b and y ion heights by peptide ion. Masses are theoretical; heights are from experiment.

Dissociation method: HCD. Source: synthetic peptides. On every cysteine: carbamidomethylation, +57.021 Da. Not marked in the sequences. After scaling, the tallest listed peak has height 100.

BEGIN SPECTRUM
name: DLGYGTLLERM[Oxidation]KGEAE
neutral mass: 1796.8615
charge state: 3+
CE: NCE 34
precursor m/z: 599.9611
Masse 148.060, Int. 42 = y1
Masse 219.098, Int. 29 = y2
Masse 229.118, Int. 100 = b2
Masse 286.140, Int. 50 = b3
Masse 348.140, Int. 2 = y3
Masse 405.162, Int. 6 = y4
Masse 418.700, Int. 2 = y7^2+
Masse 449.203, Int. 2 = b4
Masse 483.221, Int. 2 = y8^2+
Masse 533.257, Int. 11 = y5
Masse 539.763, Int. 4 = y9^2+
Masse 596.306, Int. 13 = y10^2+
Masse 646.829, Int. 13 = y11^2+
Masse 675.340, Int. 64 = y12^2+
Masse 697.361, Int. 2 = b12^2+
Masse 725.872, Int. 4 = b13^2+
Masse 756.872, Int. 24 = y13^2+
Masse 785.383, Int. 99 = y14^2+
Masse 836.393, Int. 8 = y7
Masse 965.436, Int. 11 = y8
Masse 1078.520, Int. 12 = y9
Masse 1191.604, Int. 5 = y10
END SPECTRUM

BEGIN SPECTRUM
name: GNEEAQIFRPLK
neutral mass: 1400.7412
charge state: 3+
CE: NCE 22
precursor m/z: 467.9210
Masse 147.113, Int. 2 = y1
Masse 172.072, Int. 22 = b2
Masse 301.114, Int. 5 = b3
Masse 330.713, Int. 5 = y5^2+
Masse 357.250, Int. 3 = y3
Masse 387.255, Int. 9 = y6^2+
Masse 430.157, Int. 1 = b4
Masse 451.285, Int. 21 = y7^2+
Masse 486.803, Int. 100 = y8^2+
Masse 513.351, Int. 1 = y4
Masse 551.324, Int. 46 = y9^2+
Masse 615.846, Int. 80 = y10^2+
Masse 660.419, Int. 3 = y5
Masse 773.503, Int. 4 = y6
END SPECTRUM

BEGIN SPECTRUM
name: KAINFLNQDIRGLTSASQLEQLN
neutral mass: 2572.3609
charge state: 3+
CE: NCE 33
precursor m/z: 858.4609
Masse 133.061, Int. 85 = y1
Masse 200.139, Int. 6 = b2
Masse 246.145, Int. 62 = y2
Masse 313.223, Int. 16 = b3
Masse 374.203, Int. 16 = y3
Masse 401.235, Int. 2 = b7^2+
Masse 427.266, Int. 4 = b4
Masse 503.246, Int. 3 = y4
Masse 522.777, Int. 4 = b9^2+
Masse 574.335, Int. 13 = b5
Masse 616.330, Int. 3 = y5
Masse 657.370, Int. 8 = b11^2+
Masse 685.881, Int. 3 = b12^2+
Masse 687.419, Int. 14 = b6
Masse 742.423, Int. 18 = b13^2+
Masse 792.946, Int. 24 = b14^2+
Masse 801.462, Int. 6 = b7
Masse 836.462, Int. 32 = b15^2+
Masse 871.981, Int. 55 = b16^2+
Masse 915.497, Int. 45 = b17^2+
Masse 929.520, Int. 3 = b8
Masse 979.526, Int. 100 = b18^2+
Masse 1036.068, Int. 29 = b19^2+
Masse 1044.547, Int. 19 = b9
Masse 1100.590, Int. 33 = b20^2+
Masse 1157.631, Int. 4 = b10
Masse 1164.619, Int. 17 = b21^2+
END SPECTRUM

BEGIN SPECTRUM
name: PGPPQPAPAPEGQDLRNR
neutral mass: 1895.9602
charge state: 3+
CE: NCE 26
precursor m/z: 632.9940
Masse 155.081, Int. 17 = b2
Masse 252.134, Int. 7 = b3
Masse 279.677, Int. 10 = y4^2+
Masse 429.731, Int. 7 = y7^2+
Masse 477.246, Int. 20 = b5
Masse 626.823, Int. 13 = y11^2+
Masse 710.868, Int. 100 = y13^2+
Masse 774.898, Int. 7 = y14^2+
Masse 823.424, Int. 83 = y15^2+
Masse 871.950, Int. 7 = y16^2+
Masse 900.461, Int. 13 = y17^2+
END SPECTRUM

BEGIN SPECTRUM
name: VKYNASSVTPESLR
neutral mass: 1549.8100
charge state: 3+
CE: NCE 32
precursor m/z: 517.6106
Masse 175.119, Int. 10 = y1
Masse 228.171, Int. 3 = b2
Masse 301.169, Int. 55 = y5^2+
Masse 351.693, Int. 11 = y6^2+
Masse 375.235, Int. 11 = y3
Masse 475.751, Int. 7 = b9^2+
Masse 488.259, Int. 5 = y9^2+
Masse 504.278, Int. 16 = y4
Masse 505.277, Int. 3 = b4
Masse 576.314, Int. 2 = b5
Masse 601.330, Int. 100 = y5
Masse 663.346, Int. 2 = b6
Masse 702.378, Int. 21 = y6
Masse 750.378, Int. 12 = b7
Masse 801.446, Int. 2 = y7
Masse 849.446, Int. 10 = b8
Masse 888.479, Int. 2 = y8
Masse 950.494, Int. 3 = b9
END SPECTRUM

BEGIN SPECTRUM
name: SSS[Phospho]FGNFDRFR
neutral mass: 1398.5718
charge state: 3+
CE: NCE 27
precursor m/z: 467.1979
Masse 175.071, Int. 16 = b2
Masse 175.119, Int. 4 = y1
Masse 239.648, Int. 8 = y3^2+
Masse 297.161, Int. 1 = y4^2+
Masse 322.187, Int. 2 = y2
Masse 342.070, Int. 2 = b3
Masse 370.696, Int. 3 = y5^2+
Masse 427.717, Int. 11 = y6^2+
Masse 456.228, Int. 100 = y7^2+
Masse 478.288, Int. 4 = y3
Masse 529.762, Int. 67 = y8^2+
Masse 613.261, Int. 18 = y9^2+
END SPECTRUM

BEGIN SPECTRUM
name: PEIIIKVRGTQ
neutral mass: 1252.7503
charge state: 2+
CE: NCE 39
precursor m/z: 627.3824
Masse 147.076, Int. 55 = y1
Masse 227.103, Int. 100 = b2
Masse 248.124, Int. 7 = y2
Masse 340.187, Int. 40 = b3
Masse 401.251, Int. 2 = y7^2+
Masse 453.271, Int. 6 = b4
Masse 461.247, Int. 5 = y4
Masse 560.315, Int. 14 = y5
Masse 688.410, Int. 23 = y6
Masse 801.494, Int. 25 = y7
Masse 914.578, Int. 16 = y8
Masse 1027.662, Int. 6 = y9
END SPECTRUM

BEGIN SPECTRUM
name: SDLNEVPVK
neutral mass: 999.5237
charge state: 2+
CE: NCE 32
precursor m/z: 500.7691
Masse 147.113, Int. 59 = y1
Masse 203.066, Int. 25 = b2
Masse 246.181, Int. 57 = y2
Masse 316.150, Int. 4 = b3
Masse 343.234, Int. 100 = y3
Masse 399.740, Int. 2 = y7^2+
Masse 430.193, Int. 39 = b4
Masse 442.302, Int. 20 = y4
Masse 559.236, Int. 74 = b5
Masse 571.345, Int. 16 = y5
Masse 658.304, Int. 43 = b6
Masse 685.388, Int. 51 = y6
Masse 755.357, Int. 15 = b7
Masse 798.472, Int. 26 = y7
Masse 913.499, Int. 3 = y8
END SPECTRUM